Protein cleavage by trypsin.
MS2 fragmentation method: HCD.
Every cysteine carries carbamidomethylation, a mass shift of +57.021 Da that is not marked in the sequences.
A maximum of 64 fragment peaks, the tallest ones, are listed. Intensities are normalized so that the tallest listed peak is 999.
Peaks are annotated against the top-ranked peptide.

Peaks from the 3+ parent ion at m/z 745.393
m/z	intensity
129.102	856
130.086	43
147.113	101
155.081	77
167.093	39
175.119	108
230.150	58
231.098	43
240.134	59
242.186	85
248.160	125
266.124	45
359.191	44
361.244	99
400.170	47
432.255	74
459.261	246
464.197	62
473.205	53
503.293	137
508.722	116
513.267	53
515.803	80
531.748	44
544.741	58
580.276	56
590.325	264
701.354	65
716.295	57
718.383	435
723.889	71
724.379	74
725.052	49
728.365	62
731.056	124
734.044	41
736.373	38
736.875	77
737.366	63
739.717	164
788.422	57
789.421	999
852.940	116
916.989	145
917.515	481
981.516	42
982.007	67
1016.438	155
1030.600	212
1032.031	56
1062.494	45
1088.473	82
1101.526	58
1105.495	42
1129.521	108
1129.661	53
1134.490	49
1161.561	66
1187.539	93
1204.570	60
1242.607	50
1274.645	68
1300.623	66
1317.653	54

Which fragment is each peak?
175.119 [y1] | 231.098 [internal TE] | 242.186 [internal LK] | 359.191 [internal TEK] | 432.255 [y4] | 459.261 [y9²⁺] | 503.293 [y5] | 513.267 [b4-NH3] | 515.803 [y10²⁺] | 544.741 [b9-NH3²⁺] | 590.325 [y6] | 701.354 [y7-NH3] | 718.383 [y7] | 739.717 [prec-NH3³⁺] | 788.422 [y15²⁺] | 789.421 [y8] | 852.940 [y16²⁺] | 916.989 [y17²⁺] | 917.515 [y9] | 981.516 [y18²⁺] | 1030.600 [y10] | 1032.031 [y19²⁺] | 1088.473 [b9-NH3] | 1105.495 [b9] | 1129.661 [y11] | 1187.539 [b10-NH3] | 1204.570 [b10] | 1300.623 [b11-NH3] | 1317.653 [b11]

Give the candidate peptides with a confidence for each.
(+43.01)-KTEKEESTEVLKAQSAGTVR
ID confidence: secure, 99%

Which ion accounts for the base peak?
Identity of m/z 789.421: y8 - the last 8 residues (AQSAGTVR), charge 1+.